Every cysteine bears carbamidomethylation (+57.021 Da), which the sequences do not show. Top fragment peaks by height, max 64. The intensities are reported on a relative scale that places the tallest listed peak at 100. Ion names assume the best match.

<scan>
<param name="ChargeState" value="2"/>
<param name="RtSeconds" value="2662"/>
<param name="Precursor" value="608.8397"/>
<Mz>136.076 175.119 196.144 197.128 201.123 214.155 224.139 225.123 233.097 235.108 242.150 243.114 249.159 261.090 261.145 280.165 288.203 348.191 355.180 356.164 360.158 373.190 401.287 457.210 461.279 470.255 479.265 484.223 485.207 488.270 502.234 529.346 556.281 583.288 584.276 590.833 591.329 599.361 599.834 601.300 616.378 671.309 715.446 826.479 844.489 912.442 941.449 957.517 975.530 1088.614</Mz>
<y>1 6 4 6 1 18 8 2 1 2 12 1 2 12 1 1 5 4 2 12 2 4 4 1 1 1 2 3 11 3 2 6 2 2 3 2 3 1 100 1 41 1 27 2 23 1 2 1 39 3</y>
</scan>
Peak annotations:
175.119  y1
214.155  a2
224.139  b2-H2O
225.123  b2-NH3
233.097  internal ME-CO
242.150  b2
261.090  internal ME
288.203  y2
355.180  b3-H2O
356.164  b3-NH3
360.158  internal MEV
373.190  b3
401.287  y3
479.265  y8-H2O²⁺
484.223  b4-H2O
485.207  b4-NH3
488.270  y8²⁺
502.234  b4
529.346  y4
583.288  b5-H2O
584.276  b5-NH3
599.834  precursor-H2O²⁺
601.300  b5
616.378  y5
671.309  b6-NH3
715.446  y6
826.479  y7-H2O
844.489  y7
912.442  b8-NH3
957.517  y8-H2O
975.530  y8
1088.614  y9
Candidates:
#1 QLMEVSQLLR: 99%
Modified residues: none
Chemical formula: C52H93N15O16S
Theoretical neutral mass: 1215.6645 Da
Error: +0.2 ppm
Explained intensity: 91%
Bond coverage: 9 of 9
Observed mass: 1215.665 Da
Order not fixed by the main ion series: none

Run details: Experimental condition: run type: standard. Fragmentation method: HCD. Material: synthetic peptides.